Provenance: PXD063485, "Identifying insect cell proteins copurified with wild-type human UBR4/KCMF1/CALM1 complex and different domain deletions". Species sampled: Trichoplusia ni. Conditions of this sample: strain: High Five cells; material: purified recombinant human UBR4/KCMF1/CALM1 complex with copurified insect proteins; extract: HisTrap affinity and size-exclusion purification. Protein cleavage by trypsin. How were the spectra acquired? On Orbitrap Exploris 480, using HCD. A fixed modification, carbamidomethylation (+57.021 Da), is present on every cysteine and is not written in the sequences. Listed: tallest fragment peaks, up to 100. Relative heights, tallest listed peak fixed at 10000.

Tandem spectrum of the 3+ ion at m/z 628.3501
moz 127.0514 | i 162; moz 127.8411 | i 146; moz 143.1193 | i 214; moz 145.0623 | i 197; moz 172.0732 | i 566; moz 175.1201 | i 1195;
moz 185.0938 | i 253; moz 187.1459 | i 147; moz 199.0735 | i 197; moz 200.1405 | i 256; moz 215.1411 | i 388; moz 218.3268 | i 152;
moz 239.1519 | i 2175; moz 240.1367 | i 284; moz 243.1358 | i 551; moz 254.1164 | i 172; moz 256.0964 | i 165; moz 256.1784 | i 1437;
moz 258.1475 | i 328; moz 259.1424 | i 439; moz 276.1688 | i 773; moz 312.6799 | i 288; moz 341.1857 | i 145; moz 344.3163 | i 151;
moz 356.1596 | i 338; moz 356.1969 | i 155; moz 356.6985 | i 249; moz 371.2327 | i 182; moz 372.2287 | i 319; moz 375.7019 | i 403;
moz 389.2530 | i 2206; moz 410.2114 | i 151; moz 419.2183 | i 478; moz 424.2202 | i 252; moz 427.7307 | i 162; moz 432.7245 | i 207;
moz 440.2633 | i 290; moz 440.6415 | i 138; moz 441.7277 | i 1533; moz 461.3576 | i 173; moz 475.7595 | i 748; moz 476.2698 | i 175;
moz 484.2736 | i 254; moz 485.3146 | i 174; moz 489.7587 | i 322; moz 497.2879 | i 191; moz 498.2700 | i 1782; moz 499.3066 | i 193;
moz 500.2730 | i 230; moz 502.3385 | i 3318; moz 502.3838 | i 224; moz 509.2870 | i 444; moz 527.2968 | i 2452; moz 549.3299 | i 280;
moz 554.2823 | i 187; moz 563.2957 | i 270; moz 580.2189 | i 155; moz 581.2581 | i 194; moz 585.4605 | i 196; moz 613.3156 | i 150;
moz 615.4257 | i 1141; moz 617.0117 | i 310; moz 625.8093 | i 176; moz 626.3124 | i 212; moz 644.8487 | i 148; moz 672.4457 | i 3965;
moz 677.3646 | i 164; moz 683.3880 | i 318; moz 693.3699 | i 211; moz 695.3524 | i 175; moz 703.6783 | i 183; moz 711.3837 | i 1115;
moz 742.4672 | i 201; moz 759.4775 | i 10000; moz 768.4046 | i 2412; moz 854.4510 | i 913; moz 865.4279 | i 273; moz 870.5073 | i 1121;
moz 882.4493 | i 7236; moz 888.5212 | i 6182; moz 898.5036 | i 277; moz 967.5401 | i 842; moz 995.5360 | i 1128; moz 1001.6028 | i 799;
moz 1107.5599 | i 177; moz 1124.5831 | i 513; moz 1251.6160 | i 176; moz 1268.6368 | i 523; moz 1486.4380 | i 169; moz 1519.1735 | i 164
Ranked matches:
1) VRPSSPSGNLESGIILTR 99%
Mods: none
Elemental formula: C80H139N25O27
Error: +0.7 ppm
Bond coverage: 15 of 17
From protein: Ankyrin repeat domain-containing protein 17 isoform X1 (LOC113496677, A0A7E5VUF2)
Protein positions: 1102-1119
Protein's organism: Trichoplusia ni
Precursor neutral mass: 1882.028 Da
Residues whose order the peaks leave open: V1-R2, P3-S4
Labelled peaks: 127.05 SG-H2O internal, 145.06 SG internal, 172.07 GN internal, 175.12 y1, 185.09 PS internal, 187.15 LT-CO internal, 215.14 LT internal, 239.15 b2-NH3, 240.14 SGI-H2O internal, 243.14 LE internal, 256.18 b2, 258.15 SGI internal, 259.14 y2-NH3, 276.17 y2, 312.68 b6^2+, 356.16 PSGN internal, 356.20 b7^2+, 371.23 SGII internal, 372.23 y3-NH3, 375.70 b8-H2O^2+, 389.25 y3, 432.72 b9-H2O^2+, 440.26 b4, 441.73 b9^2+, 485.31 y4-NH3, 489.76 b10-NH3^2+, 498.27 b10^2+, 502.34 y4, 509.29 b5-H2O, 527.30 b5, 554.28 b11-NH3^2+, 615.43 y5, 625.81 b13-H2O^2+, 626.31 b13-NH3^2+, 672.45 y6, 683.39 a7, 693.37 b7-H2O, 711.38 b7, 759.48 y7, 768.40 b8, 854.45 a9, 865.43 b9-NH3, 870.51 y8-H2O, 882.45 b9, 888.52 y8, 967.54 a10, 995.54 b10, 1001.60 y9, 1107.56 b11-NH3, 1124.58 b11, 1251.62 b13-NH3, 1268.64 b13